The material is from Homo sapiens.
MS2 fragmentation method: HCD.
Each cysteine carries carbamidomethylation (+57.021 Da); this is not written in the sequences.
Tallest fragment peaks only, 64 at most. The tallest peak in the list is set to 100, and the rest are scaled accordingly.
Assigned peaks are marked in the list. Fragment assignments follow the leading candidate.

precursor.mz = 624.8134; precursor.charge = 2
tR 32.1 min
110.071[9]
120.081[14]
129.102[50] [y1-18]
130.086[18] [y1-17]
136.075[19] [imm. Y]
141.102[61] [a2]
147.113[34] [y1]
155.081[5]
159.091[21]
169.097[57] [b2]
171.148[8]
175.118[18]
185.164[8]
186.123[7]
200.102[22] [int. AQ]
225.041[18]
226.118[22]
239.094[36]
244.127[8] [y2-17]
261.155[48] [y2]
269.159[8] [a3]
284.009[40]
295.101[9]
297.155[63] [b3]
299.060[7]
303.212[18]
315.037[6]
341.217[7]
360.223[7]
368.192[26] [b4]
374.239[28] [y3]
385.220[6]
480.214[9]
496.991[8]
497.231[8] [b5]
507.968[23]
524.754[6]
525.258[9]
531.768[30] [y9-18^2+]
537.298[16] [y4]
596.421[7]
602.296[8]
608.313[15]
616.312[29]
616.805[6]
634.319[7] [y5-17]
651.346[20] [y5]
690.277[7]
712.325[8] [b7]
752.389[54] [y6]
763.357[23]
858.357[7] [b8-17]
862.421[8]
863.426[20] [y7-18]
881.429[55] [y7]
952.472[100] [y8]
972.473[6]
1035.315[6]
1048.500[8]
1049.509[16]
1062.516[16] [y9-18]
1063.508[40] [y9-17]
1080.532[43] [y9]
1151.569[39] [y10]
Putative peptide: PAQAETNYLNK - 0.99
Share of listed intensity explained: 66%; Bond coverage: 10 of 10; Organism: Homo sapiens; Precursor neutral mass: 1247.612 Da; Residues whose order the peaks leave open: none